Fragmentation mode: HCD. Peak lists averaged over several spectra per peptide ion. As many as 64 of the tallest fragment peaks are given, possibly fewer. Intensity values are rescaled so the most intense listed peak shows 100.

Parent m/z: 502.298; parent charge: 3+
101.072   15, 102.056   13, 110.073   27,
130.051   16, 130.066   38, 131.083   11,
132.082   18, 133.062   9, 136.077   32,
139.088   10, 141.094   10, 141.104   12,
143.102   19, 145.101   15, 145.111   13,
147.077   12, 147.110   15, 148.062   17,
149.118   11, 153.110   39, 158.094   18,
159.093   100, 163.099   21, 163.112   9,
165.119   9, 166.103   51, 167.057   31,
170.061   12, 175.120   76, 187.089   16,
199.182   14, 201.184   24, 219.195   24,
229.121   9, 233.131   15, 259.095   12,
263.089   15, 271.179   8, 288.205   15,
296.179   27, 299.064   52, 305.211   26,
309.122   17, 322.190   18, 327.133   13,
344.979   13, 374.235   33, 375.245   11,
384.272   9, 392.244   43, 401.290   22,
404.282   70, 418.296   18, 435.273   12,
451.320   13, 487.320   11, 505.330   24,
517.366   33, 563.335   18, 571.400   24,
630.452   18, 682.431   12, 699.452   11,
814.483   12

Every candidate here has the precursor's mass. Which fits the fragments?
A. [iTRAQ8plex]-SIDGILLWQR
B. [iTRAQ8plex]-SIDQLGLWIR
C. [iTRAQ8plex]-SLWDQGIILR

[iTRAQ8plex]-SLWDQGIILR, option C. Compare the matched b and y ions: 3 for A, 4 for B and 8 for C.

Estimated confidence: near certain, 99%
Assignments: {"y1 +R": 175.120, "y2 +L": 288.205, "y3 +I": 401.290, "y5 +GI": 571.400, "y6 +Q": 699.452, "y7 +D": 814.483, "b1 +[iTRAQ8plex]-S": 392.244, "b2 +L": 505.330, "y1-17": 158.094, "y2-17": 271.179, "y6-17": 682.431, "b2-18": 487.320, "Imm-Q": 101.072, "Imm-W": 159.093, "cleaved tag": 305.211}